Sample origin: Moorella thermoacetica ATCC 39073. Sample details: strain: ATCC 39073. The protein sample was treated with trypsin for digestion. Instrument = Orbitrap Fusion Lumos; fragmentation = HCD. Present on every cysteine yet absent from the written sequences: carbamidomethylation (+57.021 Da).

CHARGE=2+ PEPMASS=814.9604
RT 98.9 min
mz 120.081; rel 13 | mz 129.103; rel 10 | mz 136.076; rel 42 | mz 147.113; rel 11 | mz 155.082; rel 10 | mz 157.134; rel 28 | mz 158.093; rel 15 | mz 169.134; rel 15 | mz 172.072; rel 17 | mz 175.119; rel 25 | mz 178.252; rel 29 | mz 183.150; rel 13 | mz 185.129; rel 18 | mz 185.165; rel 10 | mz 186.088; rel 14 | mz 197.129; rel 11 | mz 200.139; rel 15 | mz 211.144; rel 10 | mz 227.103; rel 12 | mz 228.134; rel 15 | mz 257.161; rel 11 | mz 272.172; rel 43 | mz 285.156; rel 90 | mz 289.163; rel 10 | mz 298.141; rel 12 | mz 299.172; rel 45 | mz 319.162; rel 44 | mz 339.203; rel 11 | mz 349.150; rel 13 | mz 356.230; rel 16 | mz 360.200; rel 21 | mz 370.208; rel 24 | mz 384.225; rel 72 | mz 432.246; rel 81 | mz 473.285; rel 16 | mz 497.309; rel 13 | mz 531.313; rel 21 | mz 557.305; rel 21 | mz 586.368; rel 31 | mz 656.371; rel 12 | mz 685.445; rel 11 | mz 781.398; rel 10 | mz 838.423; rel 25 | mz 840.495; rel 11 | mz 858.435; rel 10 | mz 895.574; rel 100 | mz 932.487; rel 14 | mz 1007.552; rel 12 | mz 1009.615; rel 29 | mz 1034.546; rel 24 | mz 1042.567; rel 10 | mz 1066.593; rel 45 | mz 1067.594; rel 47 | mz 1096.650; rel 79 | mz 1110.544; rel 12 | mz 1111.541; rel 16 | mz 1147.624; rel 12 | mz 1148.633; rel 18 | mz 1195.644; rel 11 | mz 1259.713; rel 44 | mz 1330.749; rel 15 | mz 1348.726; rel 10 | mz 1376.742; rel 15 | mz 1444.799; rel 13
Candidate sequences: {"AINAYSNPLVLIAGGR": "very high"}
Calculated monoisotopic mass: 1627.9046 Da | Error: +1.0 ppm | Matched intensity: 38% | Backbone bonds with an ion: 11 of 15 | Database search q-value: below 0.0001 | Neutral mass: 1627.906 Da | Residues the ladder does not order: A1-I2, P8-V10
Assignments:
| m/z | ion |
|---|---|
| 895.574 | y9 |
| 1096.650 | y11 |
| 299.172 | b3 |
| 1259.713 | y12 |
| 136.076 | Imm-Y |
| 586.368 | y6 |
| 1009.615 | y10 |
| 157.134 | a2 |
| 175.119 | y1 |
| 370.208 | b4 |
| 360.200 | y4 |
| 185.129 | b2 |
| 473.285 | y5 |
| 158.093 | y1-NH3 |
| 1330.749 | y13 |
| 186.088 | internal-AGG |
| 349.150 | internal-NAY |
| 1444.799 | y14 |
| 289.163 | y3 |
Looks chimeric with: RFNSLYGPVLVEPEALVGEVPR, charge 3, m/z 814.45; its peaks: y2 272.172, y5 557.305, y6 656.371, b6 781.398, b7 838.423, y8 840.495, b9 1034.546, y10 1066.593, b10 1147.624